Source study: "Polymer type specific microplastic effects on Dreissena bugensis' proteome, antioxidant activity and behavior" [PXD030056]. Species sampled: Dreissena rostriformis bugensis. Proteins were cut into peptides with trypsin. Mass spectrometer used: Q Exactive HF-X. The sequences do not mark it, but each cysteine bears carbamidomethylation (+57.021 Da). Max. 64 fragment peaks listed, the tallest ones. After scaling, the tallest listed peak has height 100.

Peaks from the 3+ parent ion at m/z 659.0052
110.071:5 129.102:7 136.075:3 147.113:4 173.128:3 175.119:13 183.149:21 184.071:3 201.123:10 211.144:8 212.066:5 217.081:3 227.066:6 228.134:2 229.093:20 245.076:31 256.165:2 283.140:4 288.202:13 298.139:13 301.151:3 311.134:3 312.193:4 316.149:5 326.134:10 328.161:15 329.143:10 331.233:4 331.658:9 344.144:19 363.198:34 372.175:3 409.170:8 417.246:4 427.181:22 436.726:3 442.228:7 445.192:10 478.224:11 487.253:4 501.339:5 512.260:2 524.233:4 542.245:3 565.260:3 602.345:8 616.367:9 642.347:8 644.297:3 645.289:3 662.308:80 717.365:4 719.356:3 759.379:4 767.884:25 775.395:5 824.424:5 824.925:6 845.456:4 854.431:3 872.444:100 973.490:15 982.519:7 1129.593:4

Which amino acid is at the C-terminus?
Arginine (R).

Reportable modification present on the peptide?
No modification to report.

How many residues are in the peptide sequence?
Number of residues: 16.

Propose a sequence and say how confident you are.
NNVIPNGHFHKDWQIR
ID confidence: very strong

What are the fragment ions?
H immonium	110.071
y1	175.119
b2-NH3	212.066
b2	229.093
y2	288.202
b3-NH3	311.134
b3	328.161
y4	602.345
y5	717.365
y11++	719.356
y12-NH3++	759.379
y12++	767.884
y13++	824.424
y13++ isotope	824.925
y6	845.456
y7	982.519
y8	1129.593

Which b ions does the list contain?
b2 and b3.

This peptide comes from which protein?
60S ribosomal protein L13 (DPMN_177720, A0A9D4IKG3, Dreissena polymorpha), residues 6 to 21.

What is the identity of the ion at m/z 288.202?
You are looking at y2 at m/z 288.202, which corresponds to the last 2 residues (IR), charge 1+.

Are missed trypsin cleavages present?
1 altogether: after K11.